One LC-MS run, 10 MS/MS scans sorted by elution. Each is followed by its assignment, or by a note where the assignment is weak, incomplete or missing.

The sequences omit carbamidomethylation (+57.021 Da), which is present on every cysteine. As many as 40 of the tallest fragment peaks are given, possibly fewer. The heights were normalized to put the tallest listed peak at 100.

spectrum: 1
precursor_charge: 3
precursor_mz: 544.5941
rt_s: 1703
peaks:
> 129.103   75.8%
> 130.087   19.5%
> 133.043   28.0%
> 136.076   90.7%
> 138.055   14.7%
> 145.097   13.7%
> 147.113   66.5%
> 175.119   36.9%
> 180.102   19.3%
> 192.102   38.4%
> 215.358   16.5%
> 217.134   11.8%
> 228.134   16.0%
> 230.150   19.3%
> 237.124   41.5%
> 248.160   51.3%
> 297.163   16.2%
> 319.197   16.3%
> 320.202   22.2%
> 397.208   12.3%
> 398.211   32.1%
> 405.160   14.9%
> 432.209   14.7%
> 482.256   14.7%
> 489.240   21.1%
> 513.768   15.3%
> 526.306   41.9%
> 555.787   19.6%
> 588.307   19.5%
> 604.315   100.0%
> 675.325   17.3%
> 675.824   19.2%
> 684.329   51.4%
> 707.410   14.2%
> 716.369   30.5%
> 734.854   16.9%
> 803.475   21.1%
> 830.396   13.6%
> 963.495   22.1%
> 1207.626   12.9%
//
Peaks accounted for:
mz,ion
133.043,imm. C(cam)
136.076,imm. Y
175.119,y1
237.124,a2
405.160,internal CPF
482.256,y8(2+)
555.787,y9(2+)
604.315,y10(2+)
675.325,y11-H2O(2+)
675.824,y11-NH3(2+)
684.329,y11(2+)
734.854,y12(2+)
803.475,y7
963.495,y8
1207.626,y10
ID: YTCPFCGKDTVKR (0.99)

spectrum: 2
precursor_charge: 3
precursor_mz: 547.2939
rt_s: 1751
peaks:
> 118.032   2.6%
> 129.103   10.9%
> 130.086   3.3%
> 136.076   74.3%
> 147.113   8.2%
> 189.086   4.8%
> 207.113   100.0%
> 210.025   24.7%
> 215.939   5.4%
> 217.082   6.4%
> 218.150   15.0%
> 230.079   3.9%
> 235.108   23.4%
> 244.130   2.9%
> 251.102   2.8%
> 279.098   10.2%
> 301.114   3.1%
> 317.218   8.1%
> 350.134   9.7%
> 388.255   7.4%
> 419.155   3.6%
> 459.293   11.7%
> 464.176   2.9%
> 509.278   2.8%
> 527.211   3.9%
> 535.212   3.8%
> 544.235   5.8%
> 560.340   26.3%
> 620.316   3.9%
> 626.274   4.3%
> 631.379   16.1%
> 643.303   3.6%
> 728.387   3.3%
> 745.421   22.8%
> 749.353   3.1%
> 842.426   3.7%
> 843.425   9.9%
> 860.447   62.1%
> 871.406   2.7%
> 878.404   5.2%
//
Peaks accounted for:
mz,ion
129.103,y1-H2O
130.086,y1-NH3
147.113,y1
509.278,y13(3+)
ID: NPELLKEEDTARPK (0.60)
Probable co-eluting peptide: AYDNATAAVAK, charge 2, m/z 547.78; its peaks: y2 218.150, b2 235.108, y3 317.218, b3 350.134, y4 388.255, y5 459.293, b4 464.176, b5 535.212, y6 560.340, y7 631.379, y8 745.421, y9 860.447

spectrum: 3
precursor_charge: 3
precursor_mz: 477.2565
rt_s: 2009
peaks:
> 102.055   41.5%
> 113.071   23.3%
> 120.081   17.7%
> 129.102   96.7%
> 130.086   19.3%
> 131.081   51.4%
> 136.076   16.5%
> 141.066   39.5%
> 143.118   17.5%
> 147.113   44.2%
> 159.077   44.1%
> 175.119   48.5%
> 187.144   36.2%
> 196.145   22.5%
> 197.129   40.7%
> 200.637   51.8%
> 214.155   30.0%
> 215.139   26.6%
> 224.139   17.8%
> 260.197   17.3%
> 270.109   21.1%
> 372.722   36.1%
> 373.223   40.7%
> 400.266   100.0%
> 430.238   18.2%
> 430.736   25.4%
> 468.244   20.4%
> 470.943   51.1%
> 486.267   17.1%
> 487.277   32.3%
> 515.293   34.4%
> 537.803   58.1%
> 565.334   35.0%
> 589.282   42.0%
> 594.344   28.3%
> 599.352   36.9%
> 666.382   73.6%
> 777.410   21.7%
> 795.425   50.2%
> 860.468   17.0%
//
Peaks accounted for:
mz,ion
102.055,imm. E
129.102,y1-H2O
130.086,y1-NH3
147.113,y1
486.267,b6
589.282,y5
599.352,b7
ID: KSGGVGLIEPESEK (0.90)

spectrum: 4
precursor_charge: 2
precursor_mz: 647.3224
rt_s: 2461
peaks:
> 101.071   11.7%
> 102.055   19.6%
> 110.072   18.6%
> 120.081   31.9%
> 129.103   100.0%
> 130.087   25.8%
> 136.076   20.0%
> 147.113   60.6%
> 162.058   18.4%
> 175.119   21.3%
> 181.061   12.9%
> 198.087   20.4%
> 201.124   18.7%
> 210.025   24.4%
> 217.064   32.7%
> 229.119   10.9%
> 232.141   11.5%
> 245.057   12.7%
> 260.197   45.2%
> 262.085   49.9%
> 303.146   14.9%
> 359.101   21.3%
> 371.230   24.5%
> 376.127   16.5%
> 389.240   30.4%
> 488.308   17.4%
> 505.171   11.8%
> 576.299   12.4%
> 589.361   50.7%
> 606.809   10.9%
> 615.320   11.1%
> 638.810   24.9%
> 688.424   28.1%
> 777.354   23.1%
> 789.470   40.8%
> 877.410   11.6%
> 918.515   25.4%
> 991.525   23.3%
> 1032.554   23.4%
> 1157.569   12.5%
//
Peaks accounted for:
mz,ion
102.055,imm. E
129.103,y1-H2O
130.087,y1-NH3
147.113,y1
198.087,b2-CH4SO
201.124,internal TV
229.119,internal VE
245.057,b2-NH3
260.197,y2
262.085,b2
359.101,b3-NH3
371.230,y3-H2O
376.127,b3
389.240,y3
488.308,y4
505.171,b4
589.361,y5
615.320,prec-CH4SO(2+)
638.810,prec-NH3(2+)
688.424,y6
789.470,y7
918.515,y8
1032.554,y9
ID: M[Oxidation]NNETVTVELK (0.99)

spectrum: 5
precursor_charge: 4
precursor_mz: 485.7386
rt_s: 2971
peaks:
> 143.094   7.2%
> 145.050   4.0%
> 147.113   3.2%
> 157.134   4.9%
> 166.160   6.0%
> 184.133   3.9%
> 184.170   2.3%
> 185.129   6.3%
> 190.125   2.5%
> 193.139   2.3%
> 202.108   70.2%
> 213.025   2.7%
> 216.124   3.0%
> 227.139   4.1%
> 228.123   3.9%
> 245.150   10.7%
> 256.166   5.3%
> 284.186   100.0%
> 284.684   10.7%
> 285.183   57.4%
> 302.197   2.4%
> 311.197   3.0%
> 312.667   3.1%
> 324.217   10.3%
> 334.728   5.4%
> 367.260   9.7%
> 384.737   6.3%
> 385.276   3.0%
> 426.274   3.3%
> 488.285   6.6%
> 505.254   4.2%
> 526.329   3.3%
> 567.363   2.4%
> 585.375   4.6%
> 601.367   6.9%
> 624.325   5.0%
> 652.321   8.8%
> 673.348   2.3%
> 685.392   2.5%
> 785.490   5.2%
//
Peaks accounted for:
mz,ion
147.113,y1
505.254,b5
624.325,a6
652.321,b6
ID: SRGFGFVNFEEHESAVK (0.60)
Probable co-eluting peptide: LAALLGAAAAK, charge 2, m/z 485.31; its peaks: b2 185.129, b3 256.166, y6 488.285, y7 601.367, y9 785.490

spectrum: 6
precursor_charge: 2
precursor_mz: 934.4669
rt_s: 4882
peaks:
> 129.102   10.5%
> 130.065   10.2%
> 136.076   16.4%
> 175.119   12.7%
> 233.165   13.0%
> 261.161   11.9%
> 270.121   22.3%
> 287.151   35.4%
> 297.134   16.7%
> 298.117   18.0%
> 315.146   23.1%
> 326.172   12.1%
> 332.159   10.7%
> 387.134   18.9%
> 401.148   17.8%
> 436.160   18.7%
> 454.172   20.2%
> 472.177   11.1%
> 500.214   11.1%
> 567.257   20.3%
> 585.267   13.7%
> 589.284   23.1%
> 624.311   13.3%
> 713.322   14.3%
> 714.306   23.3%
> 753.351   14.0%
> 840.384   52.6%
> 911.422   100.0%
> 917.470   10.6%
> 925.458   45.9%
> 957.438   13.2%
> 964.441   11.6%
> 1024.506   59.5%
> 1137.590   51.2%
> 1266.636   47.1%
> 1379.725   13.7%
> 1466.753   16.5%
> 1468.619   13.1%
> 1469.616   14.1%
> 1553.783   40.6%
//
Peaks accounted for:
mz,ion
175.119,y1
287.151,a2
297.134,b2-H2O
298.117,b2-NH3
315.146,b2
585.267,b5-NH3
624.311,y5
713.322,b6-H2O
714.306,b6-NH3
753.351,y6
840.384,y7
911.422,y8
925.458,prec-H2O(2+)
1024.506,y9
1137.590,y10
1266.636,y11
1379.725,y12
1466.753,y13
1553.783,y14
ID: QWSSLELIASENFTSR (0.99)

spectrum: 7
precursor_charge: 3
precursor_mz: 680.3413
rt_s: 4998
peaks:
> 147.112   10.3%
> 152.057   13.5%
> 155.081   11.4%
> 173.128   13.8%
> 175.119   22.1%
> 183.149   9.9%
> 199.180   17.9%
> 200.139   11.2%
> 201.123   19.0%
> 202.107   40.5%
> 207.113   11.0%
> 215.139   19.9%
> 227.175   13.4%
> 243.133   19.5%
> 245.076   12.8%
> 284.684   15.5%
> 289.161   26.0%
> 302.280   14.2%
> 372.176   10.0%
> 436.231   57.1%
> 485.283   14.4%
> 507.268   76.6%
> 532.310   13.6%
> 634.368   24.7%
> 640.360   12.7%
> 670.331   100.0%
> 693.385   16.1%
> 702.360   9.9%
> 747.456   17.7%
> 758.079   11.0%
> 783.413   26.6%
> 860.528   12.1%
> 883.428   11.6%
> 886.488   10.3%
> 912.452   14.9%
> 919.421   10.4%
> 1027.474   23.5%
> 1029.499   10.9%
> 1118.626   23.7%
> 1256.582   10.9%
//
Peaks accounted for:
mz,ion
155.081,internal GP
173.128,a2
175.119,y1
201.123,b2
215.139,internal EL-CO
243.133,internal EL
245.076,internal DE
289.161,y3
436.231,y4
507.268,y5
640.360,b7
670.331,y6
783.413,y7
912.452,y8
1027.474,y9
1256.582,b13
ID: VTTAGPIDGSIDELYAFGGR (0.99)

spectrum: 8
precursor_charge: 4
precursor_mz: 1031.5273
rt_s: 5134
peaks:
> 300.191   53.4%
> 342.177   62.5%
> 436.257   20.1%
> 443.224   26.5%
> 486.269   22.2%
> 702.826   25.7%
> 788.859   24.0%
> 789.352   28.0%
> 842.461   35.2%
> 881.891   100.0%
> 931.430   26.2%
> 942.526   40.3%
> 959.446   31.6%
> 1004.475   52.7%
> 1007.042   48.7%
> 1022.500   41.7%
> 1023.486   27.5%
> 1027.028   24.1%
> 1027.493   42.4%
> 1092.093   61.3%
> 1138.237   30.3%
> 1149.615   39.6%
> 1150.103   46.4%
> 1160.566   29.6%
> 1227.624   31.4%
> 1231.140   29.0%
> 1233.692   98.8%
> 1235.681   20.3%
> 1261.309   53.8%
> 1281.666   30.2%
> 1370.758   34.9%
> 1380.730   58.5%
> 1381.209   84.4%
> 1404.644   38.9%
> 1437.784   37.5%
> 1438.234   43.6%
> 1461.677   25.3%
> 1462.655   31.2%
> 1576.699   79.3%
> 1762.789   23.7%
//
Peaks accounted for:
mz,ion
342.177,b3
443.224,b4
842.461,y15(2+)
942.526,y17(2+)
1007.042,y18(2+)
1027.028,prec-H2O(4+)
1092.093,y20(2+)
1149.615,y21(2+)
1227.624,y33(3+)
1231.140,y22(2+)
1233.692,y11
1261.309,y34(3+)
1281.666,y23(2+)
1370.758,y12
1380.730,y25(2+)
ID: NNITGLVDYMKNPTTYDGLESIAEIHPSIKSANIFTR (0.90)
Probable co-eluting peptide: TVVWNGPM[Oxidation]GVFEYEAFAK, charge 2, m/z 1030.99; its peaks: b3 300.191, y4 436.257, b4 486.269, y8 1004.475, y10 1160.566, y12 1404.644, y13 1461.677

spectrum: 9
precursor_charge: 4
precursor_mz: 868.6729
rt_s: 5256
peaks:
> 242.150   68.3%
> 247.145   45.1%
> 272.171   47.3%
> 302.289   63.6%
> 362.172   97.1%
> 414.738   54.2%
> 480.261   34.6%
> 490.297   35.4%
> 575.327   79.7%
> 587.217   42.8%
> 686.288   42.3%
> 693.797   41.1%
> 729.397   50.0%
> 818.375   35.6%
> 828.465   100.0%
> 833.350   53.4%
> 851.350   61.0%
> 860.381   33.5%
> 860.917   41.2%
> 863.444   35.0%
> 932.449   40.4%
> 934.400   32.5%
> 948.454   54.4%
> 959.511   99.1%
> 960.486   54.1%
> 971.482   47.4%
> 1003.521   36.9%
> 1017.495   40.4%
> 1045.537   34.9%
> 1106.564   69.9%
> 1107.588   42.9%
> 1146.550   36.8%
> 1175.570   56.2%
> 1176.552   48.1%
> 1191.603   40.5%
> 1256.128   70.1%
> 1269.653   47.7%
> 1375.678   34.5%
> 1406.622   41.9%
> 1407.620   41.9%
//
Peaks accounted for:
mz,ion
242.150,internal AAV
272.171,y2
414.738,b9(2+)
480.261,b10(2+)
575.327,b6
729.397,b8
828.465,b9
948.454,y8
959.511,b10
1106.564,b11
1175.570,y10
1375.678,y12
ID: HVPAAVPGVMFLSGGMSEEEASINLNLM[Oxidation]NSTPR (0.85)

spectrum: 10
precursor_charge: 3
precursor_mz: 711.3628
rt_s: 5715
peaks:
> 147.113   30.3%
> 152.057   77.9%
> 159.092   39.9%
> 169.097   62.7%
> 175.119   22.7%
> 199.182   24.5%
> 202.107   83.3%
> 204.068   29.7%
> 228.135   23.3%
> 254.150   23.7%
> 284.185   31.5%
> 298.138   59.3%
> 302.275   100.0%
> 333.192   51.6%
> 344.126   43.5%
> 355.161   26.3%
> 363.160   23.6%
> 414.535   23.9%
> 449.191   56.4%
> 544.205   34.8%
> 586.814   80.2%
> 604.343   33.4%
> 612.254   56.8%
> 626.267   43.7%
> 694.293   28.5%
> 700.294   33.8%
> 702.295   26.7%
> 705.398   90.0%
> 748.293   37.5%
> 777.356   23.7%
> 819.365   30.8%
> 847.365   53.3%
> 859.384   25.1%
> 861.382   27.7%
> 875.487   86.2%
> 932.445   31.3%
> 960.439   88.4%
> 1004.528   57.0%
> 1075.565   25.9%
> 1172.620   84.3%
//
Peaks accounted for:
mz,ion
147.113,y1
159.092,imm. W
169.097,internal PA
298.138,internal PAE
333.192,y2
344.126,internal PMD
355.161,internal PAEG
544.205,internal PMDAE
586.814,y11(2+)
604.343,y5
700.294,b7
705.398,y6
819.365,a8
847.365,b8
875.487,y8
932.445,a9
960.439,b9
1004.528,y9
1075.565,y10
1172.620,y11
ID: VPMDAEGFLPAEGITSLAWK (0.99)

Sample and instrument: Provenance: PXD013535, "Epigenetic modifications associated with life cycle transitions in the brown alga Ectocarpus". Taxon: Ectocarpus siliculosus. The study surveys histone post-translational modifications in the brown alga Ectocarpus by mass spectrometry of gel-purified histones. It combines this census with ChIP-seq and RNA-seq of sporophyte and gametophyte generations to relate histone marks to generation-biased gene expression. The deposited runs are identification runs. The sample: strain: Ec32; material: histones from isolated nuclei; extract: acid-extracted histones, SDS-PAGE gel band, protease digest. Enzyme used for proteolysis: trypsin. The measurements used Q Exactive HF-X as the mass spectrometer and HCD for fragmentation.